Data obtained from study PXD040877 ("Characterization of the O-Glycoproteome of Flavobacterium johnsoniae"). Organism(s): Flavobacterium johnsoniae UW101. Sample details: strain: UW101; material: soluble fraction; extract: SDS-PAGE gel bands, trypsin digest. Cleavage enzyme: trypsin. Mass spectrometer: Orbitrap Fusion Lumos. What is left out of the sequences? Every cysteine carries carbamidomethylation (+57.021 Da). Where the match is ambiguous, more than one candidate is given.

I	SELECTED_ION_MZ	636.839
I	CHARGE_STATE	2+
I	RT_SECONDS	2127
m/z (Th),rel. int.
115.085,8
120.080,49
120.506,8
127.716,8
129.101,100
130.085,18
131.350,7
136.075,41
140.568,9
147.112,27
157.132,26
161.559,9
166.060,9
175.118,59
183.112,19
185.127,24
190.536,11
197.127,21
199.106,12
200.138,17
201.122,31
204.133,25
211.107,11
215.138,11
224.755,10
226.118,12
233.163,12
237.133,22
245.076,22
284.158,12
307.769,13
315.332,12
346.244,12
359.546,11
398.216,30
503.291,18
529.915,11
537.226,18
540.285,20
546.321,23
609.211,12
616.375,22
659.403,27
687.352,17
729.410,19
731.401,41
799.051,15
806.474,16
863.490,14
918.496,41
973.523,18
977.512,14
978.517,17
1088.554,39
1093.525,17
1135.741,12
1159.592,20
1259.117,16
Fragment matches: y1 = 175.118; y4 = 503.291; y5 = 616.375; y6 = 731.401; y8 = 973.523; y9 = 1088.554; y10 = 1159.592; b2 = 185.127; a2 = 157.132
Sequence: IADELDITNIR
Match confidence: 99%
Formula: C54H93N15O20 | Matched intensity: 22% | Cleavages seen: 7 of 10 | Observed mass: 1271.663 Da | Stretches of unproven order: E4-L5, T8-I10